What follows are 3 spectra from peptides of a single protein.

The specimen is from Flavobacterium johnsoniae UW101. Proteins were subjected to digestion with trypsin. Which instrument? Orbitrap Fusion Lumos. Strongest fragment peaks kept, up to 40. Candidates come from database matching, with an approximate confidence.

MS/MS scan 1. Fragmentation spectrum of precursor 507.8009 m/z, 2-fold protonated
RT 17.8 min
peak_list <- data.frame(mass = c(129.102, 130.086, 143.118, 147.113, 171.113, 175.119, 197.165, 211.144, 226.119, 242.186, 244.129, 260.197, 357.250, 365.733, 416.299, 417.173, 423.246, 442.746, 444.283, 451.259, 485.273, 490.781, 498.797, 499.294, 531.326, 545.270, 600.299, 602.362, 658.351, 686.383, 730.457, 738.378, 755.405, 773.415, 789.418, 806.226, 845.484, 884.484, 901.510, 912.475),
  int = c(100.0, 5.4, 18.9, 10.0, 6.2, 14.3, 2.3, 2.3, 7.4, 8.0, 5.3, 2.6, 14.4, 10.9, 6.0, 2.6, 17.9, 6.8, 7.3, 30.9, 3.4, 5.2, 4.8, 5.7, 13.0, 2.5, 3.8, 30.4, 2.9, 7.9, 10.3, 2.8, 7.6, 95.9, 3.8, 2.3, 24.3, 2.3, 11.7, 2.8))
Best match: IKSNQSPLK
Estimated probability: 99%
Close rivals: none
Peak labels:
mz,ion
147.11,y1 +K
260.20,y2 +L
357.25,y3 +P
444.28,y4 +S
686.38,y6 +NQ
773.42,y7 +S
901.51,y8 +K
451.26,y8²⁺
242.19,b2 +IK
658.35,b6
755.41,b7 +P
129.10,y1-H2O
130.09,y1-NH3
884.48,y8-NH3
442.75,y8-NH3²⁺
738.38,b7-NH3
498.80,precursor-H2O²⁺
211.14,int(PL)
417.17,int(SNQS)
499.29,precursor-H2O²⁺ isotope
Apparently also in the isolation window: GIDKADIKR (2+, m/z 508.30): b2 171.11, y1 175.12, y3 416.30, b5 485.27, y4 531.33, b6 600.30, y5 602.36, y6 730.46, y7 845.48

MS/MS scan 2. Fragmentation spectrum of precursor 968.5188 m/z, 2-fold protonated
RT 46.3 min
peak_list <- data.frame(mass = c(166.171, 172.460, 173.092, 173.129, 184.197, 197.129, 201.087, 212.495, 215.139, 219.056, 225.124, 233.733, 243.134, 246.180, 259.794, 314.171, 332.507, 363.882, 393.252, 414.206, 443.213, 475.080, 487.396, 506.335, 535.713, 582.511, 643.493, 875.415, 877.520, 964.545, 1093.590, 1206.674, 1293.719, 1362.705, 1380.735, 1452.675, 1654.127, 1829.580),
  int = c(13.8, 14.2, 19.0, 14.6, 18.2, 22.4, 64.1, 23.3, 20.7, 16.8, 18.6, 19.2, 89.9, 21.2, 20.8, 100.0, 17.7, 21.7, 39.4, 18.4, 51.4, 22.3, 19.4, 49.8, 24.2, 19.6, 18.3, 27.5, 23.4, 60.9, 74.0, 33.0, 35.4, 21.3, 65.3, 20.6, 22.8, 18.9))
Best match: AELEISSIESGSQVLFVK
Estimated probability: 99%
Close rivals: none
Peak labels:
mz,ion
246.18,y2 +VK
393.25,y3 +F
506.34,y4 +L
877.52,y8
964.55,y9 +S
1093.59,y10 +E
1206.67,y11 +I
1293.72,y12 +S
1380.74,y13 +S
201.09,b2 +AE
314.17,b3 +L
443.21,b4 +E
173.09,a2
215.14,int(EL-CO)
225.12,int(EL-H2O)
243.13,int(EL)

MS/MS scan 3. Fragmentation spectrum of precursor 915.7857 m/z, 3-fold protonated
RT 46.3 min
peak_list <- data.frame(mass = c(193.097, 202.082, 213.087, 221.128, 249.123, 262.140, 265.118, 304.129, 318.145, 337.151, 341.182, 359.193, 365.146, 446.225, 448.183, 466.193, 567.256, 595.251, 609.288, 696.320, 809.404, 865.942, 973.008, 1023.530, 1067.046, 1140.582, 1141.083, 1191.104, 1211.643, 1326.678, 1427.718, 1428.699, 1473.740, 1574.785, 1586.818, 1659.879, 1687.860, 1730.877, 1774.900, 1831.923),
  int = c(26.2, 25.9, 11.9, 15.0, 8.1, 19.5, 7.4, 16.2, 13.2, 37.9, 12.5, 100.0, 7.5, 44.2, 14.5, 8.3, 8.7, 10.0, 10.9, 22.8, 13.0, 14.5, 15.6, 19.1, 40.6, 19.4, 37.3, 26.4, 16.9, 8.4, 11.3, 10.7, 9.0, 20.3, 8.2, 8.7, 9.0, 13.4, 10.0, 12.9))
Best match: SGGYTFSTLTGVFTDRFVLSYSPDK
Estimated probability: 99%
Close rivals: none
Peak labels:
mz,ion
262.14,y2 +DK
359.19,y3 +P
446.23,y4 +S
609.29,y5 +Y
696.32,y6 +S
809.40,y7 +L
1211.64,y10 +RFV
1326.68,y11 +D
1427.72,y12 +T
1574.79,y13 +F
1730.88,y15 +GV
865.94,y15²⁺
1831.92,y16 +T
973.01,y17²⁺ +L
1023.53,y18²⁺ +T
1067.05,y19²⁺ +S
1140.58,y20²⁺ +F
1191.10,y21²⁺ +T
202.08,b3 +SGG
365.15,b4 +Y
466.19,b5 +T
341.18,y3-H2O
448.18,b5-H2O
595.25,b6-H2O
337.15,a4
213.09,int(PD)
221.13,int(TF-CO)
249.12,int(TF)
265.12,int(YT)
1141.08,y20²⁺ isotope

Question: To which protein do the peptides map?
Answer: T9SS type A sorting domain-containing protein (Fjoh_3108, A5FF99).

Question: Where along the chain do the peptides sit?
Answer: SGGYTFSTLTGVFTDRFVLSYSPDK (168-192), IKSNQSPLK (217-225), AELEISSIESGSQVLFVK (246-263).

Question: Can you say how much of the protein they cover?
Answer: Residues covered: 52; residues in the protein: 278; coverage: 19%.